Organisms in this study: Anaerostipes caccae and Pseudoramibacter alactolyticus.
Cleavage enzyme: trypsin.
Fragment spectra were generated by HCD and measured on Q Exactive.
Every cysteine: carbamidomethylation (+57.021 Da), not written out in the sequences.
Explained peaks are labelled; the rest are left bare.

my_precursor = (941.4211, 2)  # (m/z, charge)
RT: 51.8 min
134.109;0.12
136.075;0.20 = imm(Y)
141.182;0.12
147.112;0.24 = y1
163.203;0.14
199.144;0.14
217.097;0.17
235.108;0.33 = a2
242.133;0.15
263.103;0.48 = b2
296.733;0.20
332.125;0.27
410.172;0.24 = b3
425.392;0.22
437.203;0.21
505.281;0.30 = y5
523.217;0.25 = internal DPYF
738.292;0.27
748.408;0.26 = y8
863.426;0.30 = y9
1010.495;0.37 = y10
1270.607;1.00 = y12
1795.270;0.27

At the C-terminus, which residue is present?
K (lysine).

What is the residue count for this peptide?
17 residues long.

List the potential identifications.
FDFSDPYFDSGVGMAVK (high, 99%)

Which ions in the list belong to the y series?
y1, y5, y8, y9, y10 and y12.

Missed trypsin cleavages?
There are none.

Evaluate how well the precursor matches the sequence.
-0.8 ppm, based on a calculated m/z of 941.4218.